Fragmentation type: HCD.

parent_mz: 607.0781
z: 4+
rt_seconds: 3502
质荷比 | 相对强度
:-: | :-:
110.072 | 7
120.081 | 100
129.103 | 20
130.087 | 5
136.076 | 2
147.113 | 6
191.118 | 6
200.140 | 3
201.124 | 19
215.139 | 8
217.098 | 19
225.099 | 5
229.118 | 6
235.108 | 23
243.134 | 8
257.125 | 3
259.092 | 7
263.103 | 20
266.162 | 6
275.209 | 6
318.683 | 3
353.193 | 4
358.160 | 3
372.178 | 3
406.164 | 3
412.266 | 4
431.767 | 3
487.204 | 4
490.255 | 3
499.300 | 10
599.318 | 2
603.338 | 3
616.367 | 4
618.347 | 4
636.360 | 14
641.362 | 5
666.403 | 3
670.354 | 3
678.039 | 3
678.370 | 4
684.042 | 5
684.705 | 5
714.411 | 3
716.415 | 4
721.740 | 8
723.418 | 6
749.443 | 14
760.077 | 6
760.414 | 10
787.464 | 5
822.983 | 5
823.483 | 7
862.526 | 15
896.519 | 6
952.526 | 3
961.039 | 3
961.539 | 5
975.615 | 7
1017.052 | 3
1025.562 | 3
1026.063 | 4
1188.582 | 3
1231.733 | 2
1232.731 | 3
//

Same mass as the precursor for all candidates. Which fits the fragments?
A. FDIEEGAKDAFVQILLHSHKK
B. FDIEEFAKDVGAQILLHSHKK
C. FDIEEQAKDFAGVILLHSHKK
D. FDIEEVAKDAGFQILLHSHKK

The answer is B. b and y ions with a match: 18 for A, 22 for B, 18 for C and 18 for D.

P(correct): 99%
Peak identities: 110.072 imm. H, 120.081 imm. F, 129.103 y1-H2O, 130.087 y1-NH3, 147.113 y1, 200.140 internal-AK, 201.124 internal-DI-CO, 215.139 internal-IE-CO, 225.099 internal-HS, 229.118 internal-DI, 235.108 a2, 243.134 internal-IE, 257.125 internal-GAQ, 259.092 internal-EE, 263.103 b2, 266.162 internal-HK, 275.209 y2, 318.683 y5 2+, 353.193 internal-SHK, 358.160 internal-DIE, 372.178 internal-IEE, 406.164 internal-EEF, 412.266 y3, 431.767 y7 2+, 487.204 internal-DIEE, 490.255 internal-HSHK, 499.300 y4, 616.367 y11 2+, 618.347 y5-H2O, 636.360 y5, 684.042 y18 3+, 714.411 y13-H2O 2+, 721.740 y19 3+, 723.418 y13 2+, 749.443 y6, 760.077 y20 3+, 760.414 y20 3+ isotope, 787.464 y14 2+, 822.983 y15 2+, 823.483 y15 2+ isotope, 862.526 y7, 896.519 y16 2+, 952.526 y17-NH3 2+, 961.039 y17 2+, 961.539 y17 2+ isotope, 975.615 y8, 1017.052 y18-NH3 2+, 1025.562 y18 2+, 1026.063 y18 2+ isotope, 1231.733 y11, 1232.731 y11 isotope